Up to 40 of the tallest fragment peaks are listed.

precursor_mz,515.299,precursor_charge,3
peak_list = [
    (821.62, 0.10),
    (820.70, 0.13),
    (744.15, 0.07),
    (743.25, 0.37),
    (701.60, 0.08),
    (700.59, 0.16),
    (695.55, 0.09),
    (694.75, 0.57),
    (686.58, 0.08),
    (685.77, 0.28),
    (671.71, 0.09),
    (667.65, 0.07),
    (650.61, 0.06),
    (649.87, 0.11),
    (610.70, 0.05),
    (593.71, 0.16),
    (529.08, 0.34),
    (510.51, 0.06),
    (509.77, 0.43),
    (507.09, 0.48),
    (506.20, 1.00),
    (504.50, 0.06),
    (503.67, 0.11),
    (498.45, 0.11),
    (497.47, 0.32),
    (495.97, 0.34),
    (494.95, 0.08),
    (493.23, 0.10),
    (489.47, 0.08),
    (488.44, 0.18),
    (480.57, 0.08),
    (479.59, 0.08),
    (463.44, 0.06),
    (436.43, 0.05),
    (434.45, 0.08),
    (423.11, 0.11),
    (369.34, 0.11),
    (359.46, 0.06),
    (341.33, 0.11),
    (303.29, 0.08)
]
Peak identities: y4 = 488.44, y10(2+) = 610.70, y12(2+) +PA = 694.75, b7(2+) = 423.11, b9(2+) +PD = 529.08, b10(2+) +E = 593.71, b11(2+) +I = 649.87, y3-H2O = 341.33
Plausible peptides:
1) RPAHLLRPDEIAR: good
Formula: C67H114N24O18
Monoisotopic mass: 1542.8743 Da
Explained intensity: 23%
Cleavages seen: 6 of 12
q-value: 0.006
Precursor neutral mass: 1542.875 Da
Stretches of unproven order: P2-A3, H4-R7, P8-D9, A12-R13

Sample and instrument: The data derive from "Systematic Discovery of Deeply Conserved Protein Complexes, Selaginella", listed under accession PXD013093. Species: Selaginella moellendorffii. The sample: run type: fraction series; material: green tissue; extract: native protein extract, size exclusion chromatography; fraction: SEC fraction 23. Proteins were digested with trypsin. Mass spectrometer used: Orbitrap Fusion Lumos. Fragment masses are of low resolution, good to about 0.5 m/z.